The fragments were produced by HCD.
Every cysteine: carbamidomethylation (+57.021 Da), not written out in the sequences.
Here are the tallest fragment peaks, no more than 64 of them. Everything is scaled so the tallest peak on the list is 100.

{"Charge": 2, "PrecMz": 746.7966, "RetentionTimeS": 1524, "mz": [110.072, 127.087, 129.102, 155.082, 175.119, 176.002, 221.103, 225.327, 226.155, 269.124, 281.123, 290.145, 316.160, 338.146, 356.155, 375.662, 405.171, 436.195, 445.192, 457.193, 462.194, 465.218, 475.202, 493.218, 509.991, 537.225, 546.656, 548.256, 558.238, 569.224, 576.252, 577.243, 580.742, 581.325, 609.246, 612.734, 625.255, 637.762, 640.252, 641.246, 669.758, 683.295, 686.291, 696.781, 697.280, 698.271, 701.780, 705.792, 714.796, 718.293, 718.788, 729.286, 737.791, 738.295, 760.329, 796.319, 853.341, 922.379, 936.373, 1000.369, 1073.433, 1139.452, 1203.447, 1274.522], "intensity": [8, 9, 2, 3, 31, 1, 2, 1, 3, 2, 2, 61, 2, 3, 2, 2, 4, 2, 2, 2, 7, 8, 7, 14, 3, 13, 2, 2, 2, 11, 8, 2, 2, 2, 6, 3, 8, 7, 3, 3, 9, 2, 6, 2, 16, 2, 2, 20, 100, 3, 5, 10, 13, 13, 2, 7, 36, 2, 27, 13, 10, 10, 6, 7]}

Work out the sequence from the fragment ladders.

Neutral mass 1491.579 Da (precursor m/z 746.7966, 2+).

y ladder (C-terminus first), start = water + proton (19.018):
y1 175.119: +156.101 = R
y2 290.145: +115.026 = D
y3 405.171: +115.026 = D
y4 462.194: +57.023 = G
y5 625.255: +163.061 = Y
y7 796.319: +171.064 = a gap that may be G + N (this step gives no order)
y8 853.341: +57.022 = G
y9 1000.369: +147.028 = M(+15.99)
Whole peptide (MH+) minus the last y ion: 492.22 = an unassigned stretch

b ladder, read from the N-terminal end, beginning with a proton (1.007):
b2 155.082: +154.075 = a gap that may be G + P (this step gives no order)
b ion 269.124: +114.042 = possibly N, or G + G
b ion 356.155: +87.031 = S
b ion 493.218: +137.063 = H
b ion 640.252: +147.034 = M(+15.99)
b ion 697.280: +57.028 = G
b ion 1203.447: +506.167 = an unassigned stretch
Remaining mass between the last b ion and MH+ - H2O: 271.13 = a gap that may be D + R (this step gives no order)

That gives <154.075><114.042>SHM[Oxidation]G<171.064>YGDDR; these steps do not settle the rest.

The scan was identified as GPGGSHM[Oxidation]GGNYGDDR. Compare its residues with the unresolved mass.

- GP: calculated 154.074, observed 154.075
- GG: calculated 114.043, observed 114.042
- GN: calculated 171.064, observed 171.064
The peptide's calculated mass is 1491.580 Da.

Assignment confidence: almost certain
Marked peaks:
  175.119 y1
  290.145 y2
  405.171 y3
  462.194 y4
  625.255 y5
  796.319 y7
  853.341 y8
  1000.369 y9
  569.224 y10^2
  612.734 y11^2
  641.246 y12^2
  669.758 y13^2
  718.293 y14^2
  155.082 b2
  269.124 b4
  356.155 b5
  493.218 b6
  640.252 b7
  697.280 b8
  1203.447 b13
  936.373 y9-64
  1073.433 y10-64
  537.225 y10-64^2
  580.742 y11-64^2
  609.246 y12-64^2
  637.762 y13-64^2
  686.291 y14-64^2
  338.146 b5-18
  475.202 b6-18
  576.252 b7-64
  1139.452 b13-64
  127.087 a2
  465.218 a6
  714.796 p-64^2
  737.791 p-18^2
  738.295 p-17^2
  436.195 int(PGGSH)
  110.072 H immonium